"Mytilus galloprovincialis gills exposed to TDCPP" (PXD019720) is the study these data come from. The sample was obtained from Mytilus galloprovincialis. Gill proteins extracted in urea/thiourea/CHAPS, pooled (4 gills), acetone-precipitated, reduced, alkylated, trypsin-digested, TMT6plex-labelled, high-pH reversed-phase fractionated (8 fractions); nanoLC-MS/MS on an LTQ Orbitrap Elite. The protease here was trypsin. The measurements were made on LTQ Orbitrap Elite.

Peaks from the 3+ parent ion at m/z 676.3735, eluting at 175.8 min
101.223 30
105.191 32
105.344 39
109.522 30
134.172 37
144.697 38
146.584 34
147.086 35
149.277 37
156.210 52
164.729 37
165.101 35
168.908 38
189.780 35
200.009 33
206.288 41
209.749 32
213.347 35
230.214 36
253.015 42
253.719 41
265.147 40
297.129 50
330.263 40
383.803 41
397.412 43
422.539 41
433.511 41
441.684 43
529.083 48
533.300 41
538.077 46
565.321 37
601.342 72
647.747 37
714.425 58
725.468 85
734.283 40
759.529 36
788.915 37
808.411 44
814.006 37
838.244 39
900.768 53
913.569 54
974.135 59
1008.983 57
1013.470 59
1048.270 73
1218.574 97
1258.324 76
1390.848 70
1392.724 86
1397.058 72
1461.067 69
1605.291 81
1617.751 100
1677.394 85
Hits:
1) (tmt)-EIEIAEQEMPGVIALR, probability 60%
2) something unlisted, probability 40%
Measured neutral mass: 2026.099 Da
Explained peaks:
725.47,y(7)
601.34,b(3)
714.43,b(4)